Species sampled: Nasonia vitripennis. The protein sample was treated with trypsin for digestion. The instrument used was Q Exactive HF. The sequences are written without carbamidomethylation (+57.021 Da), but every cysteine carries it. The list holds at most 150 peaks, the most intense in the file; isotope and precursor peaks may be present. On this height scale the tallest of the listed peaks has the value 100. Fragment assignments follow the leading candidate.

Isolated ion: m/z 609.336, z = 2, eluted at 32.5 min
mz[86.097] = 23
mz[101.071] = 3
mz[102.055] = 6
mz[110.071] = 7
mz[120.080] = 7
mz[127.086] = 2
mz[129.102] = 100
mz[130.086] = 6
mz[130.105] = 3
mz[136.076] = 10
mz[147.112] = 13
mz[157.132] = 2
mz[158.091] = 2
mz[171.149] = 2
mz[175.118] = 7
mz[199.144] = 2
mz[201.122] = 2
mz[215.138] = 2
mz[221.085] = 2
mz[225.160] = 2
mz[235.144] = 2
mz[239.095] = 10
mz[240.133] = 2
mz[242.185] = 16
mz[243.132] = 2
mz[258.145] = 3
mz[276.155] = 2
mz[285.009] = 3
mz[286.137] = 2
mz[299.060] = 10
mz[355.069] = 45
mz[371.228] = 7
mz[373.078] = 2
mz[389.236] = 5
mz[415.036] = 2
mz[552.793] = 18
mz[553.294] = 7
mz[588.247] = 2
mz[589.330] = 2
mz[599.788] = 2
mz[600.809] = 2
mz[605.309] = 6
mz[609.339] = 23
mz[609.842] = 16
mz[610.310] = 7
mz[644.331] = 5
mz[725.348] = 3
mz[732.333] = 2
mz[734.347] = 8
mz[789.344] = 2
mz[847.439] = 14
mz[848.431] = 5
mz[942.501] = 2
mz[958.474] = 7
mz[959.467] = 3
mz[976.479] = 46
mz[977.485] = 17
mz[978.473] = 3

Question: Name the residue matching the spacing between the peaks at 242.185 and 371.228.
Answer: Gap: 129.043 | Match: glutamate (E) | Residue mass: 129.043

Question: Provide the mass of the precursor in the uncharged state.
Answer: 1216.657 Da. Working: subtract the proton mass 1.00728 from the m/z, then multiply by 2.

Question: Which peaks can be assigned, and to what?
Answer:
- imm(L/I), 86.097
- imm(E), 102.055
- y1-H2O, 129.102
- y1-NH3, 130.086
- y1-H2O 13C, 130.105
- y1, 147.112
- internal-EL-CO, 215.138
- b2-NH3, 225.160
- b2, 242.185
- internal-EL, 243.132
- y2-H2O, 258.145
- y2, 276.155
- b3, 371.228
- y3, 389.236
- y9(2+), 552.793
- y9(2+) 13C, 553.294
- prec-NH3(2+), 600.809
- y5, 605.309
- y6, 734.347
- y7, 847.439
- b8, 942.501
- y8-H2O, 958.474
- y8, 976.479
- y8 13C, 977.485

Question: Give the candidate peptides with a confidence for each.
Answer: LKELESELEK
Match probability: 99%
Competing matches: n/a

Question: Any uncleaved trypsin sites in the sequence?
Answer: Cleavage did not occur after K2; the total is 1.

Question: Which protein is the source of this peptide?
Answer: Endoplasmic reticulum transmembrane protein (100116814, K7J2I9), residues 177 to 186.